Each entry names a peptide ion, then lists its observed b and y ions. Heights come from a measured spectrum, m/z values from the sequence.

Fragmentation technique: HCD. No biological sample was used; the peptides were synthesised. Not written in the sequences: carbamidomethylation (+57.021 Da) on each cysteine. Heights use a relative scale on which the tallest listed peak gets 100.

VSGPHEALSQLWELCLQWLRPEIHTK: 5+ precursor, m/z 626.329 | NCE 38
- 147.113/46 = y1
- 187.108/21 = b2
- 248.160/69 = y2
- 339.664/6 = b7++
- 385.219/39 = y3
- 396.206/9 = b8++
- 439.722/12 = b9++
- 478.241/12 = b5
- 497.296/12 = y8++
- 498.303/18 = y4
- 503.751/10 = b10++
- 560.293/9 = b11++
- 590.335/21 = y9++
- 607.283/31 = b6
- 654.365/29 = y10++
- 678.321/61 = b7
- 710.907/22 = y11++
- 717.854/14 = b13++
- 724.399/38 = y6
- 774.396/9 = b14++
- 790.922/46 = y12++
- 791.405/100 = b8
- 847.464/30 = y13++
- 877.444/9 = b22+++
- 878.437/25 = b9
- 880.500/21 = y7
- 911.985/21 = y14++
- 993.584/20 = y8
- 1005.025/6 = y15++
- 1006.495/59 = b10
- 1119.579/29 = b11
- 1179.663/26 = y9
- 1307.722/19 = y10
- 1325.694/9 = y21++

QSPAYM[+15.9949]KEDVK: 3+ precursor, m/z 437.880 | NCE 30
- 147.113/38 = y1
- 216.098/8 = b2
- 246.181/100 = y2
- 309.676/1 = y5++
- 361.208/5 = y3
- 383.194/5 = y6++
- 464.726/14 = y7++
- 490.251/12 = y4
- 500.244/23 = y8++
- 548.771/52 = y9++
- 583.263/2 = b10++
- 592.287/5 = y10++
- 618.346/16 = y5
- 765.381/8 = y6
- 928.444/8 = y7
- 951.424/1 = b8
- 999.482/5 = y8

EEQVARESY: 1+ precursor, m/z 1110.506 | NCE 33
- 387.151/89 = b3
- 486.219/47 = b4
- 625.294/18 = y5
- 713.358/37 = b6
- 724.362/19 = y6
- 842.400/24 = b7
- 852.421/100 = y7
- 929.432/28 = b8
- 981.464/64 = y8

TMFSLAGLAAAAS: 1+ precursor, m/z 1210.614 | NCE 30
- 233.095/71 = b2
- 319.161/24 = y4
- 380.164/50 = b3
- 467.196/53 = b4
- 580.280/42 = b5
- 631.341/29 = y8
- 651.317/66 = b6
- 708.339/97 = b7
- 821.423/100 = b8
- 892.460/89 = b9
- 963.497/63 = b10
- 1034.534/37 = b11

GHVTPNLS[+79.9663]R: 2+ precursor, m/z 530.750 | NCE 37
- 175.119/5 = y1
- 195.088/100 = b2
- 294.156/25 = b3
- 395.204/6 = b4

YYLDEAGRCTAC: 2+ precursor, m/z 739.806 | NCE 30
- 179.048/58 = y1
- 250.086/20 = y2
- 327.134/82 = b2
- 440.218/8 = b3
- 555.245/6 = b4
- 576.742/5 = y10++
- 667.265/9 = y5
- 724.286/52 = y6
- 795.324/50 = y7
- 924.366/47 = y8
- 968.447/9 = b8
- 1039.393/94 = y9
- 1128.478/4 = b9
- 1152.477/100 = y10
- 1229.526/9 = b10
- 1300.563/14 = b11
- 1315.541/11 = y11

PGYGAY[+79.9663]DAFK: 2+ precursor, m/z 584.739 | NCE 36
- 147.113/55 = y1
- 155.081/100 = b2
- 294.181/35 = y2
- 318.145/18 = b3
- 365.218/42 = y3
- 426.170/1 = y7++
- 446.203/10 = b5
- 480.245/21 = y4
- 507.702/2 = y8++
- 689.233/27 = b6
- 723.275/23 = y5
- 794.312/18 = y6
- 804.260/27 = b7
- 851.333/90 = y7
- 875.297/7 = b8
- 1014.397/29 = y8
- 1071.418/72 = y9

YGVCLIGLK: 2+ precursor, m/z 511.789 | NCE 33
- 147.113/54 = y1
- 221.092/64 = b2
- 260.197/14 = y2
- 317.218/56 = y3
- 320.160/11 = b3
- 352.212/4 = y6++
- 401.746/11 = y7++
- 430.302/31 = y4
- 480.191/4 = b4
- 543.386/29 = y5
- 593.275/7 = b5
- 703.417/97 = y6
- 706.359/3 = b6
- 802.486/36 = y7
- 859.507/100 = y8

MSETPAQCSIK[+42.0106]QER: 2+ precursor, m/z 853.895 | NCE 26
- 175.119/4 = y1
- 219.080/9 = b2
- 304.162/5 = y2
- 348.122/9 = b3
- 432.220/10 = y3
- 449.170/21 = b4
- 545.769/4 = y8++
- 581.288/2 = y9++
- 602.326/14 = y4
- 617.260/2 = b6
- 629.814/100 = y10++
- 680.338/29 = y11++
- 715.410/4 = y5
- 744.859/2 = y12++
- 745.319/4 = b7
- 788.375/2 = y13++
- 802.442/14 = y6
- 905.349/2 = b8
- 962.472/26 = y7
- 1090.531/14 = y8
- 1105.465/1 = b10
- 1161.568/9 = y9
- 1258.621/83 = y10
- 1275.571/1 = b11
- 1359.669/6 = y11
- 1488.711/1 = y12

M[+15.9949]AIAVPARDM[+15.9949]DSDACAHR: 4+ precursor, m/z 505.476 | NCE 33
- 156.593/3 = y2++
- 175.119/25 = y1
- 192.111/3 = y3++
- 219.080/29 = b2
- 272.126/10 = y4++
- 307.645/14 = y5++
- 312.178/16 = y2
- 332.164/30 = b3
- 383.215/30 = y3
- 403.201/8 = b4
- 408.674/4 = y7++
- 471.247/3 = b9++
- 506.546/48 = y13+++
- 543.246/28 = y4
- 602.278/3 = b11++
- 614.283/28 = y5
- 710.788/9 = y12++
- 729.310/10 = y6
- 759.315/100 = y13++
- 808.849/9 = y14++
- 816.342/8 = y7
- 844.367/18 = y15++